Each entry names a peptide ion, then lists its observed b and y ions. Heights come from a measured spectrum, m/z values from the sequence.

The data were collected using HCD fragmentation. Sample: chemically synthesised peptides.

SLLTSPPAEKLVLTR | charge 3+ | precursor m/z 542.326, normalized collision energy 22
201.123  38 "b2"
314.207  12 "b3"
389.251  1 "y3"
415.255  5 "b4"
502.287  1 "b5"
562.345  35 "y10^2"
605.861  43 "y11^2"
656.385  84 "y12^2"
712.927  100 "y13^2"

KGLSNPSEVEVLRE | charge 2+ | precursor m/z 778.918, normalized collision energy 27
148.060  12 "y1"
186.124  7 "b2"
299.208  14 "b3"
304.162  4 "y2"
386.240  13 "b4"
417.246  6 "y3"
500.283  18 "b5"
516.314  15 "y4"
529.280  9 "y9^2"
645.357  10 "y5"
705.391  21 "b13^2"
744.425  11 "y6"
873.468  8 "y7"
912.479  6 "b9"
960.500  10 "y8"
1041.521  9 "b10"
1057.552  100 "y9"
1171.595  21 "y10"
1258.627  22 "y11"
1428.733  10 "y13"

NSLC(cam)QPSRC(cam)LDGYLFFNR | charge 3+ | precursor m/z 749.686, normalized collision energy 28
175.119  6 "y1"
202.082  18 "b2"
289.162  3 "y2"
315.166  23 "b3"
436.230  9 "y3"
472.224  2 "b8^2"
475.197  7 "b4"
552.240  2 "b9^2"
583.299  27 "y4"
603.255  2 "b5"
694.806  5 "b12^2"
696.383  22 "y5"
730.859  3 "y11^2"
774.375  7 "y12^2"
822.901  100 "y13^2"
859.446  6 "y6"
886.930  39 "y14^2"
916.468  32 "y7"
966.946  85 "y15^2"
1023.488  31 "y16^2"
1031.495  19 "y8"
1067.004  5 "y17^2"
1144.579  4 "y9"
1304.609  3 "y10"
1388.604  3 "b12"